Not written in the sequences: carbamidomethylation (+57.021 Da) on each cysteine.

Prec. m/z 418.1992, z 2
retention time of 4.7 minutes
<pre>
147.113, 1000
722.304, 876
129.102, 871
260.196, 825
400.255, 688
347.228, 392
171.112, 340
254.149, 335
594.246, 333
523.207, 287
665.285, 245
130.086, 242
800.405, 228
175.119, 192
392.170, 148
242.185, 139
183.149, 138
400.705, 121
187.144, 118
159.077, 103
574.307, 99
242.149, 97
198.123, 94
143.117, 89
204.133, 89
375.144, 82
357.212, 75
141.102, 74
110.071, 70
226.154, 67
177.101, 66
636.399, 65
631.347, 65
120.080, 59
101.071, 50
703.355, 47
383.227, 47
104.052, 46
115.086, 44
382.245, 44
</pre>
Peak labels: 104.052 Imm-M, 143.117 a2, 171.112 b2, 175.119 y1, 242.149 b3, 375.144 y3-NH3, 392.170 y3, 523.207 y4, 594.246 y5, 665.285 y6, 722.304 y7
Best hit: LGAAMCGR (near certain, 99%)
Mods: only the fixed ones
Elemental formula: C32H58N12O10S2
Monoisotopic mass: 834.3840 Da
Precursor mass error: -0.2 ppm
Intensity explained: 30%
Backbone bonds with an ion: 6 of 7
Order taken from the database: C6-G7

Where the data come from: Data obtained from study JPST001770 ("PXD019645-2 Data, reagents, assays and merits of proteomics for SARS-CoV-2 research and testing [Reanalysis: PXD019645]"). Digestion protease: trypsin. The experiment used Orbitrap Fusion Lumos as its mass spectrometer.